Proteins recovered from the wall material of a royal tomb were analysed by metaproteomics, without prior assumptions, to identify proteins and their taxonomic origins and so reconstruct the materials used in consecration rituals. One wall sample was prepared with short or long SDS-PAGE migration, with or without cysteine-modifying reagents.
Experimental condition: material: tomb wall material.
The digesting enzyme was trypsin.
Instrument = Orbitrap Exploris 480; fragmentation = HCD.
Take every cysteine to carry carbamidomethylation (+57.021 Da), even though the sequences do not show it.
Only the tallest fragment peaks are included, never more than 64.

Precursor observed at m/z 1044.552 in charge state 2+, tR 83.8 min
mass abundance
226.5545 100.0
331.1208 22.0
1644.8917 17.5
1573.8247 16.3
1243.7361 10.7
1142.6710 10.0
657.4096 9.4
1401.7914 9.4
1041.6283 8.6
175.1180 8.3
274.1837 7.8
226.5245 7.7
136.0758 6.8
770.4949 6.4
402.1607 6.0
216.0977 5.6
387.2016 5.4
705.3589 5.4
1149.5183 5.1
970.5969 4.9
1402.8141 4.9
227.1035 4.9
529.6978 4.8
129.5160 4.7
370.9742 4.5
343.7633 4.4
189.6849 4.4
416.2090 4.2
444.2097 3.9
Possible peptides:
1) TNDIAGDGTTTATVLAQALVR, about even, 50%
2) TNDIAGDGTTTATVLAQAIVR, about even, 50%
Observed mass: 2087.089 Da
Fragment ions, assuming the first: y1 175.1180, b2 216.0977, y2 274.1837, b3 331.1208, a4 416.2090, b4 444.2097, y6 657.4096, y7 770.4949, y9 970.5969, y10 1041.6283, y11 1142.6710, y12 1243.7361, y14 1401.7914, y16 1573.8247, y17 1644.8917